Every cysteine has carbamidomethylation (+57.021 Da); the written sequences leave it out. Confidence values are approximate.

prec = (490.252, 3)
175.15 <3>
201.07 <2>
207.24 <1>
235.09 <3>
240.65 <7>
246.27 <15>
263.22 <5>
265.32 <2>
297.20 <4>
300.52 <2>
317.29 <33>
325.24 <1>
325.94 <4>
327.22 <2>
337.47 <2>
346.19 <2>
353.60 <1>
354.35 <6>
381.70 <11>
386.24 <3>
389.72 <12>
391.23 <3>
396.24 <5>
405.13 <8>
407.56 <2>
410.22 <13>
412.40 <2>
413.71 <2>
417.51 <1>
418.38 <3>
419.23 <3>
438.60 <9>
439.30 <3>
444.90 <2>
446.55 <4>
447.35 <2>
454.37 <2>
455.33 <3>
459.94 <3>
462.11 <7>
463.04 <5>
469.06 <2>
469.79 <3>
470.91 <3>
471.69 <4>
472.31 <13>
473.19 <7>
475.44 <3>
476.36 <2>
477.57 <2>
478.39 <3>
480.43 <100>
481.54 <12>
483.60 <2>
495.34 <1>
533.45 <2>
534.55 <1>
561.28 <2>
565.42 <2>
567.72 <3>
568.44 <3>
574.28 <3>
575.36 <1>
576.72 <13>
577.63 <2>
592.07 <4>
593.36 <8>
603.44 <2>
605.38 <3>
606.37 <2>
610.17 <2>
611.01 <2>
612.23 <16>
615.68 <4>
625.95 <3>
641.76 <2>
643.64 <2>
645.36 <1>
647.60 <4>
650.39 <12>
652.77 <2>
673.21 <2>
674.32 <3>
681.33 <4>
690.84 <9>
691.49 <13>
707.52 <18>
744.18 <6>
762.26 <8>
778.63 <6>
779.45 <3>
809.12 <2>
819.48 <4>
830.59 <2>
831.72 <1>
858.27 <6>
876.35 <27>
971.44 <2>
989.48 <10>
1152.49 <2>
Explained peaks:
y1 175.15
a2 235.09
y2 246.27
b2 263.22
y3 317.29
y7 2+ 354.35
b7 2+ 381.70
y8 2+ 389.72
b8 2+ 410.22
b9 2+ 438.60
y4 480.43
y4 iso1 481.54
b5-H2O 574.28
b11 2+ 576.72
y5 593.36
b12 2+ 612.23
y6 650.39
b6 691.49
y7 707.52
y8 778.63
y8 iso1 779.45
b8 819.48
b9 876.35
b10 989.48
Sequences that fit:
  FDDITVAGGLYAAR [99%]
PTMs: none
Theoretical neutral mass: 1467.7358 Da
Cleavages seen: 9 of 13
Observed mass: 1467.734 Da
Order taken from the database: F1-D2, D3-V6

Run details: Sample from Verticillium longisporum. Experimental condition: strain: Vl43; material: culture supernatant (exoproteome); medium: simulated xylem medium; time: 4 days in test medium after 4 days pre-culture. Enzyme: trypsin. For these measurements the instrument was LTQ Orbitrap Velos and fragmentation was done by CID. Expect fragment mass errors of up to 0.5 m/z.